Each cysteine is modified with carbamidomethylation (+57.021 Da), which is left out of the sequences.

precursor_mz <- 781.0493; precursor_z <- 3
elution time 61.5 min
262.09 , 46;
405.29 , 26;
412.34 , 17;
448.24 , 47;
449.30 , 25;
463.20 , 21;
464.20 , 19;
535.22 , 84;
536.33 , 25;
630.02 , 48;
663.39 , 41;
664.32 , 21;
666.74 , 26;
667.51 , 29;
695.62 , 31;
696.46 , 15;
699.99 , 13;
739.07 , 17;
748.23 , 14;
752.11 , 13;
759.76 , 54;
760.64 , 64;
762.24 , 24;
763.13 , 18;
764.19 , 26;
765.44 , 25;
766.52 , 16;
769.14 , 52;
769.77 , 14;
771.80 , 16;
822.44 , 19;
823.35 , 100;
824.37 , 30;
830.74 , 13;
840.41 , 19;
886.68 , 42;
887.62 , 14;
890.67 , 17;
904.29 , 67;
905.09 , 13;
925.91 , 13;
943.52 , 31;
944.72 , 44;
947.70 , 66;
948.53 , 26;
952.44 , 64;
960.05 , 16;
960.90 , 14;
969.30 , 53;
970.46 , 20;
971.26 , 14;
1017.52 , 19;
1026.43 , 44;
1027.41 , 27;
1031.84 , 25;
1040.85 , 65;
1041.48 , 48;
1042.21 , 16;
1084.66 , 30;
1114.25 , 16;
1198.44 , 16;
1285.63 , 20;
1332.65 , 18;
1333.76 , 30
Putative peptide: KLYPQLSLLSDMECQSWSR (confident)
PTMs: only the fixed ones
Monoisotopic mass: 2340.1242 Da
Bonds covered: 10 of 18
Source protein: 3-hydroxyacyl-CoA dehydrogenase C-terminal domain-containing protein (Tb10.6k15.1930, Q38AB1)
Taxon: Trypanosoma brucei
Order not shown by the fragments: K1-Y3, P4-L8, L9-S10, S18-R19
Assignments: y6 = 823.35, y4 = 535.22, b15^2 = 904.29, b16^2 = 947.70, b17^2 = 1040.85, y7 = 952.44, b13^2 = 759.76, y16^2 = 969.30, b11^2 = 630.02, y3 = 448.24, y2 = 262.09, y5 = 663.39, b12^2 = 695.62, b8 = 943.52, y6 isotope = 824.37, b3 = 405.29, y4 isotope = 536.33, y5 isotope = 664.32, b14^2 = 840.41, y6^2 = 412.34, y9 = 1198.44, y16-H2O^2 = 960.05, y11^2 = 699.99

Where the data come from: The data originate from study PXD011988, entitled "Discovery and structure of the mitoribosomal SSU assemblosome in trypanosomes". The sample analysed here came from Trypanosoma brucei brucei TREU927. The sample: strain: TREU927; material: affinity-purified mitoribosomal small subunit assembly intermediate. The digesting enzyme was trypsin. For these measurements the instrument was LTQ Orbitrap Elite. Low-resolution MS/MS; allow 0.5 m/z on fragment masses.